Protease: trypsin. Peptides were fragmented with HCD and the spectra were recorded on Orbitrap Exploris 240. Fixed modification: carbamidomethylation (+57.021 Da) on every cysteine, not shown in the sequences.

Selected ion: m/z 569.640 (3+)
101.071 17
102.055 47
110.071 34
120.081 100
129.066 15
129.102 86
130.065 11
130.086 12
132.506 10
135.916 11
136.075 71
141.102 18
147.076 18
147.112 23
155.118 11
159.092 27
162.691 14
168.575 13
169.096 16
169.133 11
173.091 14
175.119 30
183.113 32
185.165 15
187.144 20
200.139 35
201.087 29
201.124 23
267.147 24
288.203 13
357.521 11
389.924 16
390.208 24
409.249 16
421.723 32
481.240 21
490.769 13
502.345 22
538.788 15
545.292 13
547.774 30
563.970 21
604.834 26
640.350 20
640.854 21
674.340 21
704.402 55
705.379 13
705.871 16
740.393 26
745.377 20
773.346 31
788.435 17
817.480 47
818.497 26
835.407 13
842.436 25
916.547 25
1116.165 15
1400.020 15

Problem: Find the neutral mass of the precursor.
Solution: 1705.898 Da, the result of (m/z minus 1.00728) times 3.

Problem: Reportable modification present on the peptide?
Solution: No reportable modification.

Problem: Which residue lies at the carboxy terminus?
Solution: Arginine (R).

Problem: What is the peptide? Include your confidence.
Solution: QVAEAYEVLSDAKKR (secure, 99%)

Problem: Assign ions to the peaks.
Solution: 175.119 is y1 +R | 502.345 is y4 +AKK | 704.402 is y6 +SD | 817.480 is y7 +L | 409.249 is y7^2 | 916.547 is y8 +V | 604.834 is y10^2 +YE | 640.350 is y11^2 +A | 740.393 is y13^2 +AE | 481.240 is b5-H2O | 773.346 is b7-H2O | 101.071 is a1 | 200.139 is a2 | 563.970 is precursor-NH3^3 | 102.055 is immonium E | 136.075 is immonium Y | 640.854 is y11^2 M+1

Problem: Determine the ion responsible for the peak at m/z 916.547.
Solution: Identity of m/z 916.547: y8 - the last 8 residues (VLSDAKKR), charge 1+.

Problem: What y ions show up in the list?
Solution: y1, y4, y6, y7, y8, y10, y11 and y13.